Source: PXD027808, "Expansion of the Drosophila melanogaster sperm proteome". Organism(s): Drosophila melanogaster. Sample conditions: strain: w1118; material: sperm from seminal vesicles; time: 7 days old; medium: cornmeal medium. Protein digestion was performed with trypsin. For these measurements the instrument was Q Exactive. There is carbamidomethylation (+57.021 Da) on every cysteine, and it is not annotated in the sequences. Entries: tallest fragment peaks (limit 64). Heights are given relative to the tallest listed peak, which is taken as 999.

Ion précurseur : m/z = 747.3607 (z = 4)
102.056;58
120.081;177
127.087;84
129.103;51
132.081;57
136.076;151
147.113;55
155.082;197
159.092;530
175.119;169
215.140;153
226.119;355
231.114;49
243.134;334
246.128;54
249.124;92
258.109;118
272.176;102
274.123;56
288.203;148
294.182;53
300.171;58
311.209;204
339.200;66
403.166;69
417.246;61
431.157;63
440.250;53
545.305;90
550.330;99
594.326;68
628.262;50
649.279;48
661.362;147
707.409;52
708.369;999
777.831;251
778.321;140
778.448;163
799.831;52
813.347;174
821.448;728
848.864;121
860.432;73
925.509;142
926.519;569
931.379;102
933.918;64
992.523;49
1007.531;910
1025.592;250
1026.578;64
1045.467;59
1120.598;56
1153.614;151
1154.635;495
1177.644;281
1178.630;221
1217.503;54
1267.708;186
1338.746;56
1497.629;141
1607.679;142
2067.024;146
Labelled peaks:
175.119  y1+
288.203  y2+
417.246  y3+
545.305  y4+
708.369  y5+
821.448  y6+
1007.531  y7+
1177.644  y9+
243.134  b2+
649.279  b12++
1497.629  b14+
777.831  b15++
813.347  b16++
848.864  b17++
933.918  b19++
1607.679  b16-H2O+
215.140  a2+
258.109  int QE
272.176  int IW-CO
300.171  int IW
102.056  E immonium
136.076  Y immonium
159.092  W immonium
Peptide candidates:
- IEVENCGHAESAAEGAALGIWLYQELR, uncertain, 50%
- IEVENCGHAESAAEGAALGIWIYQELR, uncertain, 50%
These differ only by I and L, which have the same mass.
Measured neutral mass: 2985.414 Da
Another precursor seems to contribute: GPAIEVFALTQAFK, charge 2, m/z 746.41; its peaks: y1+ 147.113, b2+ 155.082, b3+ 226.119, y2+ 294.182, b4+ 339.200, y5+ 594.326, y6+ 707.409, y7+ 778.448, y8+ 925.509